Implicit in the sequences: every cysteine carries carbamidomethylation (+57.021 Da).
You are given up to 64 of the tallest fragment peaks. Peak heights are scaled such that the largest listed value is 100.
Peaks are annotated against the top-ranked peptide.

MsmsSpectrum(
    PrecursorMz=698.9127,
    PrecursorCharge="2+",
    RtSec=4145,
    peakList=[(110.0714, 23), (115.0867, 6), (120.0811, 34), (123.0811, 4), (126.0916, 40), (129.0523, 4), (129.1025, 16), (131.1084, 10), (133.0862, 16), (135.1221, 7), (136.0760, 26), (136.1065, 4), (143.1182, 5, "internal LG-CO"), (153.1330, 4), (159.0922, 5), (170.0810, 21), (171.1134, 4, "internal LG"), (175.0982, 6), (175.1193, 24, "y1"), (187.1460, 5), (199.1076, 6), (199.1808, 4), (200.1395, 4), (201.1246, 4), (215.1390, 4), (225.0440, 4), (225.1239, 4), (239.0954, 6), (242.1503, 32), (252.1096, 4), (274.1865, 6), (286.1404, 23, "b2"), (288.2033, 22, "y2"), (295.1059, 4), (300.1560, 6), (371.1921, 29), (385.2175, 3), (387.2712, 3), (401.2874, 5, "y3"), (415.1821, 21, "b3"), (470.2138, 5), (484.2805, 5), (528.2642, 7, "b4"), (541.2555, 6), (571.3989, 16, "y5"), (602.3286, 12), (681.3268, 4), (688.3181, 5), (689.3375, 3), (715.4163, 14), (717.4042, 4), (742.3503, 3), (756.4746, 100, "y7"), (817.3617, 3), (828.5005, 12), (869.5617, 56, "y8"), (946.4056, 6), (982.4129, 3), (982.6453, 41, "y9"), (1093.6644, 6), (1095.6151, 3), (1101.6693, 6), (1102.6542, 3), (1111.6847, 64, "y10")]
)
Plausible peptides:
#1 AK[Malonyl]ELLGQGLLLR | 99%
Calculated mass: 1395.8086 Da
Error: +1.6 ppm
Bond coverage: 8 of 11
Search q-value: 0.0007
Organism: Mus musculus
Precursor neutral mass: 1395.811 Da
Stretches of unproven order: A1-K2, G6-Q7, G8-L9

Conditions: This sample is of Mus musculus origin. Recorded for this sample: material: liver; genotype: Acsf3 knockdown (sh-Acsf3); time: 21 hour; extract: anti-malonyl-lysine antibody enrichment; spike-in: heavy SILAC liver reference mix. Digestion enzyme: trypsin. For these measurements the instrument was Orbitrap Exploris 480 and fragmentation was done by HCD.